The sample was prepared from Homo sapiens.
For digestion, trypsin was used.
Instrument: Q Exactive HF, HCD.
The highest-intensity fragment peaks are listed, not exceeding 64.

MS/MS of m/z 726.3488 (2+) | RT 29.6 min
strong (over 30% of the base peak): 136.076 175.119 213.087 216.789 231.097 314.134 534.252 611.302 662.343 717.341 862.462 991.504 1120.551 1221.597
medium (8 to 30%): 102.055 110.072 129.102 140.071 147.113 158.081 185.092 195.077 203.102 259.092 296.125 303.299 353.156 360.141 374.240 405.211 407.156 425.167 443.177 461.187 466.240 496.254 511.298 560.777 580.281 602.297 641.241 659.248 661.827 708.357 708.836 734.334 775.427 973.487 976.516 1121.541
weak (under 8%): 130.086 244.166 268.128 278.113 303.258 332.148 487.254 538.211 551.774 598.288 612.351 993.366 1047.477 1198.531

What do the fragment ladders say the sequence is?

The neutral mass of the precursor (m/z 726.3488, 2+) is 1450.683 Da.

y series | from C-terminus | start H2O + H+ (19.018):
y1 175.119: +156.101 = R
y3 405.211: +230.092 = possibly E + T, or M + V
y4 534.252: +129.041 = E
y5 662.343: +128.091 = K
y6 775.427: +113.084 = L/I
y7 862.462: +87.035 = S
y8 991.504: +129.042 = E
y9 1120.551: +129.047 = E
y10 1221.597: +101.046 = T
Step from the final y ion to the whole peptide (MH+): 230.09 = possibly E + T, or M + V

Reading the b ions from the N-terminus, with a proton (1.007) as the start:
b2 231.097: +230.090 = possibly E + T, or M + V
b3 332.148: +101.051 = T
b4 461.187: +129.039 = E
b? 1047.477: +586.290 = unidentified residues
Gap between the last b ion and the whole peptide (MH+, less water): 386.20 = unidentified residues

That gives {230.090}TEESLKE{230.092}R; these steps do not settle the rest. Any L could be I.

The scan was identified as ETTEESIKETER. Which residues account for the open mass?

230.090 Da is ET, whose residues add up to 230.090.
230.092 Da is TE, whose residues add up to 230.090.
The peptide's calculated mass is 1450.679 Da.

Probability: 0.99
Assignments: 102.055: a1 | 175.119: y1 | 203.102: a2 | 213.087: b2-H2O | 231.097: b2 | 259.092: int EE | 314.134: b3-H2O | 332.148: b3 | 360.141: int TEE | 405.211: y3 | 443.177: b4-H2O | 461.187: b4 | 487.254: y8-H2O++ | 496.254: y8++ | 534.252: y4 | 551.774: y9-H2O++ | 560.777: y9++ | 602.297: y10-H2O++ | 611.302: y10++ | 659.248: b6-H2O | 661.827: y11++ | 662.343: y5 | 717.341: prec-H2O++ | 775.427: y6 | 862.462: y7 | 973.487: y8-H2O | 991.504: y8 | 1047.477: b9 | 1120.551: y9 | 1221.597: y10